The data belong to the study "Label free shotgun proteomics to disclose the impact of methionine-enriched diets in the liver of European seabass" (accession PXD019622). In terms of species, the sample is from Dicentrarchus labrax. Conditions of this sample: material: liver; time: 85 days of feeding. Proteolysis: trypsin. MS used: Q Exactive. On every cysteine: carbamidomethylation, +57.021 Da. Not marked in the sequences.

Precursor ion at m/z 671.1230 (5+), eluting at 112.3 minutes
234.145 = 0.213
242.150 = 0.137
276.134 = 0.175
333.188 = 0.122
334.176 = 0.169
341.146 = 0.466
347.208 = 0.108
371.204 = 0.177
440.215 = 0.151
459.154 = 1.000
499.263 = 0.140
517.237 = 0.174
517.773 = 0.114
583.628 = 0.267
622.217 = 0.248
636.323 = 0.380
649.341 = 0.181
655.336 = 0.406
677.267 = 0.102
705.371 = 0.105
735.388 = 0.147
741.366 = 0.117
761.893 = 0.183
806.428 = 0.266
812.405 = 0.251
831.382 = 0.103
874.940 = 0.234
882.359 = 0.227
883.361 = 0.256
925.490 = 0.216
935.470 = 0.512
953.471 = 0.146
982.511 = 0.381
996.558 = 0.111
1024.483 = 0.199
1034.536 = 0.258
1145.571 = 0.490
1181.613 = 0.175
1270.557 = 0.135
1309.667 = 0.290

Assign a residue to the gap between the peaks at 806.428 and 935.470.
The observed gap, 129.042, agrees with the residue mass of glutamate (E), 129.043.

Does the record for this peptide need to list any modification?
None to report.

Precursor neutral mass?
It comes to 3350.579 Da, via (m/z − 1.00728) × 5.

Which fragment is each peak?
y(2) +SK = 234.145 | y(3) +H = 371.204 | y(4) +Q = 499.263 | y(5) +H = 636.323 | y(6) +V = 735.388 | y(7) +A = 806.428 | y(8) +E = 935.470 | y(9) +V = 1034.536 | y(9) 2+ = 517.773 | y(10) +F = 1181.613 | y(12) +GA = 1309.667 | y(12) 2+ = 655.336 | y(14) 2+ +NV = 761.893 | y(16) 2+ +PE = 874.940 | y(16) 3+ = 583.628 | b(3) +GYI = 334.176 | b(10) = 982.511 | b(11) +Y = 1145.571 | int(GAF) = 276.134 | int(PEN) = 341.146 | int(PENV) = 440.215 | int(PDMD) = 459.154

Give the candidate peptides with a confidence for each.
GYIANLGHGVYPDMDPENVGAFVEAVHQHSK (99%)